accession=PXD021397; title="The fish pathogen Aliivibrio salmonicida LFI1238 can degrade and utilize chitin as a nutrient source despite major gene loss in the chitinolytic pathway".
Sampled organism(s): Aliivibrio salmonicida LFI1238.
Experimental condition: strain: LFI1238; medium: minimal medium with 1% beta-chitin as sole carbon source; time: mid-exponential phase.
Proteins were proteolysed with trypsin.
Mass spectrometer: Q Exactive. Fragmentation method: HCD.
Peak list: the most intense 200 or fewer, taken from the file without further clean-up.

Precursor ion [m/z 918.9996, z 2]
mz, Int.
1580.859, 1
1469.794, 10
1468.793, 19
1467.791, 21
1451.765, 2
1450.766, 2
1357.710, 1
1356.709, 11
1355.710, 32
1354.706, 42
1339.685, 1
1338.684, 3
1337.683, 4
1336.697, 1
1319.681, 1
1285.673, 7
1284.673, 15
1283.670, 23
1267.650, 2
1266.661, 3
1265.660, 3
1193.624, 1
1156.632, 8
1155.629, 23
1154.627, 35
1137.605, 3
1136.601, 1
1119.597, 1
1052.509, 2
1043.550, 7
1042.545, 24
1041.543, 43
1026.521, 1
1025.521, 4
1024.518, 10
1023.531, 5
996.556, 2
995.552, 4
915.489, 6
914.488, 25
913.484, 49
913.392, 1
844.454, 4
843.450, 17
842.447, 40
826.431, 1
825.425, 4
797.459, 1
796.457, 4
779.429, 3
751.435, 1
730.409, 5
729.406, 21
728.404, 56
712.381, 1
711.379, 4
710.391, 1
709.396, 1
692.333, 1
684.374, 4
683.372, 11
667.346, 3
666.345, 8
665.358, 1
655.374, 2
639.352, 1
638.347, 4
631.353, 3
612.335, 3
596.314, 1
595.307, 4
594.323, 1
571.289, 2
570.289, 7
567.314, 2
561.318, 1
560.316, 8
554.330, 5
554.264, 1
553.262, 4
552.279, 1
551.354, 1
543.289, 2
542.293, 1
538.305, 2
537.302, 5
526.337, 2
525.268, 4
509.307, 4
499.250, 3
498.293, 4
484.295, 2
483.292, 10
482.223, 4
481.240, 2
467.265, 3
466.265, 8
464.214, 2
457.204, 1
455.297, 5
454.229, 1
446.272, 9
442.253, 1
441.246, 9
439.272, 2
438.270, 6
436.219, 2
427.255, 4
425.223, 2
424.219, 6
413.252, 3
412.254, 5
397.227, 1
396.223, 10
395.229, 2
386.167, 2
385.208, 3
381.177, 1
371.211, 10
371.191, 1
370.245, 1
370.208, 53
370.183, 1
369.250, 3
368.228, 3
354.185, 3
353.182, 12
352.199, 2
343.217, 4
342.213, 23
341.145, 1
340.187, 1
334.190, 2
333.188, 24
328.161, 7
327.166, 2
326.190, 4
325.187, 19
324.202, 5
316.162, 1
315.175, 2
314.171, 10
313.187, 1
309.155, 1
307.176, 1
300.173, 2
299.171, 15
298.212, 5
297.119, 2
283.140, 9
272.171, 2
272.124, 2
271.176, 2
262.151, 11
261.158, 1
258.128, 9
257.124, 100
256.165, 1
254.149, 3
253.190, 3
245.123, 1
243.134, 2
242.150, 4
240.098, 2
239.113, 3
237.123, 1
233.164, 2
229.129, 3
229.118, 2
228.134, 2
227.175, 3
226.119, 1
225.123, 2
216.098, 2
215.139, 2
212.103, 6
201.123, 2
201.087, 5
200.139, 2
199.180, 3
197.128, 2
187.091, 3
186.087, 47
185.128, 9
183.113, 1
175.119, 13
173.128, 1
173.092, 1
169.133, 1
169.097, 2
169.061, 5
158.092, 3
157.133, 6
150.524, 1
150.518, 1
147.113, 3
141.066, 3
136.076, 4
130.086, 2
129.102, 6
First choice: ANAIIAELQANPANIASR
Estimated confidence: 99%
Chemical formula: C78H133N25O26
Calculated monoisotopic mass: 1835.9854 Da
Precursor mass error: -0.4 ppm
Share of listed intensity explained: 85%
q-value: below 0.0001
Source protein: Transketolase (tktA, B6ERE1)
Location: 339-356
Organism: Aliivibrio salmonicida
Residues the ladder does not order: A1-N2
Interpreted peaks: 175.119 [y1], 262.151 [y2], 333.188 [y3], 446.272 [y4], 560.316 [y5], 631.353 [y6], 728.404 [y7], 842.447 [y8], 913.484 [y9], 1041.543 [y10], 1154.627 [y11], 1283.670 [y12], 1354.706 [y13], 1467.791 [y14], 186.087 [b2], 257.124 [b3], 370.208 [b4], 483.292 [b5], 554.330 [b6], 683.372 [b7], 796.457 [b8], 995.552 [b10], 245.123 [y2-NH3], 315.175 [y3-H2O], 316.162 [y3-NH3], 543.289 [y5-NH3], 710.391 [y7-H2O], 711.379 [y7-NH3], 825.425 [y8-NH3], 1023.531 [y10-H2O], 1024.518 [y10-NH3], 1137.605 [y11-NH3], 1265.660 [y12-H2O], 1336.697 [y13-H2O], 1337.683 [y13-NH3], 1450.766 [y14-NH3], 169.061 [b2-NH3], 239.113 [b3-H2O], 240.098 [b3-NH3], 352.199 [b4-H2O], 353.182 [b4-NH3], 466.265 [b5-NH3], 537.302 [b6-NH3], 665.358 [b7-H2O], 666.345 [b7-NH3], 779.429 [b8-NH3], 158.092 [a2], 229.129 [a3], 342.213 [a4], 455.297 [a5], 526.337 [a6], 655.374 [a7], 157.133 [int. AI-CO], 169.097 [int. PA], 173.092 [int. AE-CO], 185.128 [int. AI], 199.180 [int. II-CO], 200.139 [int. NI-CO], 201.087 [int. AE], 212.103 [int. NP], 215.139 [int. EL-CO], 225.123 [int. EL-H2O], 227.175 [int. II], 228.134 [int. NI], 242.150 [int. LQ], 243.134 [int. EL], 283.140 [int. ANP], 298.212 [int. AII], 299.171 [int. NAI], 313.187 [int. LQA], 314.171 [int. IAE], 369.250 [int. AIIA], 371.191 [int. ELQ], 396.223 [int. PANI], 412.254 [int. NAII], 427.255 [int. IIAE], 187.091 [b2 iso1], 258.128 [b3 iso1], 300.173 [int. NAI iso1], 334.190 [y3 iso1], 343.217 [a4 iso1], 354.185 [b4-NH3 iso1], 371.211 [b4 iso1], 397.227 [int. PANI iso1], 467.265 [b5-NH3 iso1], 484.295 [b5 iso1], 538.305 [b6-NH3 iso1], 561.318 [y5 iso1], 667.346 [b7-NH3 iso1], 684.374 [b7 iso1], 712.381 [y7-NH3 iso1], 729.406 [y7 iso1], 730.409 [y7 iso2], 797.459 [b8 iso1], 826.431 [y8-NH3 iso1], 843.450 [y8 iso1], 844.454 [y8 iso2], 914.488 [y9 iso1], 915.489 [y9 iso2], 996.556 [b10 iso1], 1025.521 [y10-NH3 iso1], 1026.521 [y10-NH3 iso2], 1042.545 [y10 iso1], 1043.550 [y10 iso2], 1155.629 [y11 iso1], 1156.632 [y11 iso2], 1266.661 [y12-H2O iso1], 1284.673 [y12 iso1], 1285.673 [y12 iso2], 1338.684 [y13-NH3 iso1], 1339.685 [y13-NH3 iso2], 1355.710 [y13 iso1], 1356.709 [y13 iso2], 1357.710 [y13 iso3], 1451.765 [y14-NH3 iso1], 1468.793 [y14 iso1], 1469.794 [y14 iso2]